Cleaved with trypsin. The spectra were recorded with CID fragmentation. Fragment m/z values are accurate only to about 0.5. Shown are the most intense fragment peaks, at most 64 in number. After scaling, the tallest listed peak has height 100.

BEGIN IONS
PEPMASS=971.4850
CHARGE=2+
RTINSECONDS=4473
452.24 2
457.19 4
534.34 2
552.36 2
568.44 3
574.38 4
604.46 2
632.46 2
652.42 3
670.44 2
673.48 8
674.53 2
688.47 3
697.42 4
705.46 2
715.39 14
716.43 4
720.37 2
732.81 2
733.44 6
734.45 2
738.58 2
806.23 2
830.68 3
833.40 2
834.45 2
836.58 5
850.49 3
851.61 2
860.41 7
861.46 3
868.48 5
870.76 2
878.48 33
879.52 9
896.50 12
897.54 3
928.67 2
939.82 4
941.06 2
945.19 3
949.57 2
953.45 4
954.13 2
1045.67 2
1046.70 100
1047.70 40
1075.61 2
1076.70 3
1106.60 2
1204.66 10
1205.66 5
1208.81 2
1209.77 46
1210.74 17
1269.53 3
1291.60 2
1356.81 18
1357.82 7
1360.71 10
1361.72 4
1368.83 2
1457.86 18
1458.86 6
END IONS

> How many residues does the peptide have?
16 residues.

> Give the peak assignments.
574.38 y(5); 673.48 y(6); 836.58 y(7); 1046.70 y(9); 1209.77 y(10); 1356.81 y(11); 1457.86 y(12); 733.44 b(6); 896.50 b(7); 1106.60 b(9); 1368.83 b(11); 568.44 b(5)-H2O; 715.39 b(6)-H2O; 878.48 b(7)-H2O; 705.46 a(6); 868.48 a(7); 674.53 y(6) isotope; 734.45 b(6) isotope; 879.52 b(7)-H2O isotope; 897.54 b(7) isotope; 1047.70 y(9) isotope; 1210.74 y(10) isotope; 1357.82 y(11) isotope; 1458.86 y(12) isotope

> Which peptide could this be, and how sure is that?
YTGYTFYPLYVQDIAK
Match confidence: firm, 99%
Next best: none in contention